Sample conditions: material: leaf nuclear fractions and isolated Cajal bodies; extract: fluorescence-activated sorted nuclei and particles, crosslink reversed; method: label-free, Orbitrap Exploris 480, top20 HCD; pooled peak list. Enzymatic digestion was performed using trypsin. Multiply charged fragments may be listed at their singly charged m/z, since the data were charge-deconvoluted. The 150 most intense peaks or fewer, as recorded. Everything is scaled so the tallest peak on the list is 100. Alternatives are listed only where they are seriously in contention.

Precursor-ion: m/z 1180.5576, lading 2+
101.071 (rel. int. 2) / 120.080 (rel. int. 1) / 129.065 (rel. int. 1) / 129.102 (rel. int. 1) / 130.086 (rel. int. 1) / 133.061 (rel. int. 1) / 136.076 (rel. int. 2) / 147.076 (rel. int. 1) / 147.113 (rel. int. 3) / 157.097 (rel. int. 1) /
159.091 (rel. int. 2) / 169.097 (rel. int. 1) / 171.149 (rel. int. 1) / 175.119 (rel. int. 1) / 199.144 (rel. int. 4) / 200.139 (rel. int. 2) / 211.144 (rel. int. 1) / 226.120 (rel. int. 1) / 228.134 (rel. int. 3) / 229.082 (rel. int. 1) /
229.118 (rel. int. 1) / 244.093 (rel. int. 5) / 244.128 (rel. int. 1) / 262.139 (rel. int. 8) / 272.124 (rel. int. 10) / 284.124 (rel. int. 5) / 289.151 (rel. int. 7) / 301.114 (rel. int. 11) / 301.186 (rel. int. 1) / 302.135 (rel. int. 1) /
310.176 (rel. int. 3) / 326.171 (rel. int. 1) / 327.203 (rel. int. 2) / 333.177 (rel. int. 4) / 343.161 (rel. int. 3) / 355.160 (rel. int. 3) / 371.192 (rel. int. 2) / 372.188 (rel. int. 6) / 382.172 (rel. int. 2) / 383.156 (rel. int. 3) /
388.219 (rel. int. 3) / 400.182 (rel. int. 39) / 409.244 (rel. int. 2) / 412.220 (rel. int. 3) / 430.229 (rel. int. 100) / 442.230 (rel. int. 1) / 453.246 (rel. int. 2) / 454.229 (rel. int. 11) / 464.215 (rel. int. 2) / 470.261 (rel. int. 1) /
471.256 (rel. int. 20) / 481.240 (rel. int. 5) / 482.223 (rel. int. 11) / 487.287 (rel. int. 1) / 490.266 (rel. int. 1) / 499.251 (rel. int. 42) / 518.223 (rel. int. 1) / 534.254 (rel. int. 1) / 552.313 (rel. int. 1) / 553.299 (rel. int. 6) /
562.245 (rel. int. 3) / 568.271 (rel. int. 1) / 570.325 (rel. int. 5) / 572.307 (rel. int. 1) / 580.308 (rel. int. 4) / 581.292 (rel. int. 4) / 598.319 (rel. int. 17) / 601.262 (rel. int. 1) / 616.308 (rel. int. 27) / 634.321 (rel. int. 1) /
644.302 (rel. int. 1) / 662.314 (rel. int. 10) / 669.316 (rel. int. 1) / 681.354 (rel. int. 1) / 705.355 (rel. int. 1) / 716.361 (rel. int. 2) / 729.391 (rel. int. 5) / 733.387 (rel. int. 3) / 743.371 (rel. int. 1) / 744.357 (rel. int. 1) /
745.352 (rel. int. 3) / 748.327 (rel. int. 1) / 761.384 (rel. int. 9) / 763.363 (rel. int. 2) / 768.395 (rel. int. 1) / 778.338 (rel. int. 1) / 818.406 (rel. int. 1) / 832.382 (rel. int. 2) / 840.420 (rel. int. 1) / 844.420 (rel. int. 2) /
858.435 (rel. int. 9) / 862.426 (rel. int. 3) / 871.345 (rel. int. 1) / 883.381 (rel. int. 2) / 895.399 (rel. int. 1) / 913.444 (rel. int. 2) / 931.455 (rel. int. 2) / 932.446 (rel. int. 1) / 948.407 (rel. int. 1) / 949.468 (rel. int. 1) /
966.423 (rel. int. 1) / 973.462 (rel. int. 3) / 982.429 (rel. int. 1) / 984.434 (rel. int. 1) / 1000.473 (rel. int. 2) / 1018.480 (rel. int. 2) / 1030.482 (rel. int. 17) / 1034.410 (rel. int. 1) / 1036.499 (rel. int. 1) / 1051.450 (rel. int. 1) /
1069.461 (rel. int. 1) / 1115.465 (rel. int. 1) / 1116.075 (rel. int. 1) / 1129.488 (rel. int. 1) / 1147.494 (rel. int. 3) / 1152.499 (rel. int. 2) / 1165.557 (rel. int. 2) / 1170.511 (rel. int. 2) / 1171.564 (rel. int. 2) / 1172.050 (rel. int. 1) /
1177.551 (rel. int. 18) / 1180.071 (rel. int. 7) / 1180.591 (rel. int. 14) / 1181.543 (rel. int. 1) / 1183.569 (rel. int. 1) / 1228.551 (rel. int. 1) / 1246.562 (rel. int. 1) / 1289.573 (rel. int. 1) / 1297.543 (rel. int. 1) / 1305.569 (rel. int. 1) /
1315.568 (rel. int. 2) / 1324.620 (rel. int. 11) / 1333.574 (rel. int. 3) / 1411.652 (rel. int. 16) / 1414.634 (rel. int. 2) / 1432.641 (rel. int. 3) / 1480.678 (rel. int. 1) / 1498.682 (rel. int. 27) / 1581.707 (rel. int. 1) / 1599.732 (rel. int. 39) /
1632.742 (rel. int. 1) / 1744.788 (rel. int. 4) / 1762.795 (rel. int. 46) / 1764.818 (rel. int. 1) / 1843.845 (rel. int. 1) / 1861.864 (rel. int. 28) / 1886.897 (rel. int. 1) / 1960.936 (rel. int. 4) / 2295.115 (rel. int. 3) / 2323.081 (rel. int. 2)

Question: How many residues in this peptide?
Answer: Residue count: 21.

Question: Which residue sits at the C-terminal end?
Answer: Lysine, written K.

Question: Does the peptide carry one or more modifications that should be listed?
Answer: The answer is no.

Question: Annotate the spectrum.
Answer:
147.113,y1 +K
262.139,y2 +D
333.177,y3 +A
430.229,y4 +P
616.308,y5 +W
729.391,y6 +L
858.435,y7 +E
973.462,y8 +D
1030.482,y9 +G
1177.551,y10 +F
1324.620,y11 +F
1411.652,y12 +S
1498.682,y13 +S
1599.732,y14 +T
1762.795,y15 +Y
1861.864,y16 +V
1960.936,y17 +V
157.097,b2 +VG
272.124,b3 +D
400.182,b4 +Q
499.251,b5 +V
598.319,b6 +V
761.384,b7 +Y
862.426,b8 +T
949.468,b9 +S
1036.499,b10 +S
1183.569,b11 +F
130.086,y1-NH3
412.220,y4-H2O
840.420,y7-H2O
1480.678,y13-H2O
1843.845,y16-H2O
382.172,b4-H2O
383.156,b4-NH3
481.240,b5-H2O
482.223,b5-NH3
580.308,b6-H2O
581.292,b6-NH3
743.371,b7-H2O
744.357,b7-NH3
844.420,b8-H2O
931.455,b9-H2O
1018.480,b10-H2O
1165.557,b11-H2O
129.102,a2
244.128,a3
372.188,a4
471.256,a5
570.325,a6
733.387,a7
1172.050,p-NH3²⁺
169.097,int. PA
171.149,int. VV-CO
199.144,int. VV
200.139,int. QV-CO
228.134,int. QV
244.093,int. DQ
284.124,int. PAD
301.114,int. GDQ
327.203,int. QVV
343.161,int. DQV
442.230,int. DQVV
490.266,int. QVVY
101.071,immonium Q
120.080,immonium F
136.076,immonium Y
159.091,immonium W

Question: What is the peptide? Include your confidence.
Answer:
1) VGDQVVYTSSFFGDELWPADK (0.99)